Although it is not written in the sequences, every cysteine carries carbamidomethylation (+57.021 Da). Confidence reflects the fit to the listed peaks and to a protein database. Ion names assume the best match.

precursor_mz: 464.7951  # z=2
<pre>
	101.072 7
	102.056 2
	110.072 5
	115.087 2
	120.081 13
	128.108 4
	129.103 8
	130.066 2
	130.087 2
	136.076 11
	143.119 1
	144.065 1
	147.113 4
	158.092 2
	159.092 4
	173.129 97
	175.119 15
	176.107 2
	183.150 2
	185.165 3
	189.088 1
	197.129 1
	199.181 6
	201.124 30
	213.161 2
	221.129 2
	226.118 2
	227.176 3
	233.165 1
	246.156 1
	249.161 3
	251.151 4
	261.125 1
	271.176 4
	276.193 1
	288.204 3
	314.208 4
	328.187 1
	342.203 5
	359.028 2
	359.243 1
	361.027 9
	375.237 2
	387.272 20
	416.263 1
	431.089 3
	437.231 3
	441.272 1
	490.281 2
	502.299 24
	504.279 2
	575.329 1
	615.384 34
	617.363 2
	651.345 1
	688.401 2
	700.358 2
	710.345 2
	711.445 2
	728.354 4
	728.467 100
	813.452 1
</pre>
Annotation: y1 +R 175.119 | y2 +L 288.204 | y3 +V 387.272 | y4 +D 502.299 | y5 +L 615.384 | y6 +L 728.467 | b2 +TV 201.124 | b3 +L 314.208 | y1-NH3 158.092 | y2-NH3 271.176 | y6-NH3 711.445 | a2 173.129 | internal VL-CO 185.165 | internal LL-CO 199.181 | internal VL 213.161 | internal LL 227.176 | internal LDV 328.187 | internal LLD 342.203 | internal VLLD 441.272
Suggested sequence: TVLLDVLR (99%)
Modified residues: none | Chemical formula: C42H77N11O12 | Theoretical neutral mass: 927.5753 Da | Error: +0.4 ppm | Bond coverage: 6 of 7 | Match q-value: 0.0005 | Protein match: mitogen-activated protein kinase kinase (Tb11.02.4530, Q385A0) | Residues: 215-222 | Observed mass: 927.576 Da

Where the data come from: The sample is from Trypanosoma brucei. Experimental condition: material: cells; time: bloodstream form. Protein cleavage by trypsin. Instrument = Q Exactive. Fragments with a clear isotope pattern were recalculated as singly charged ions.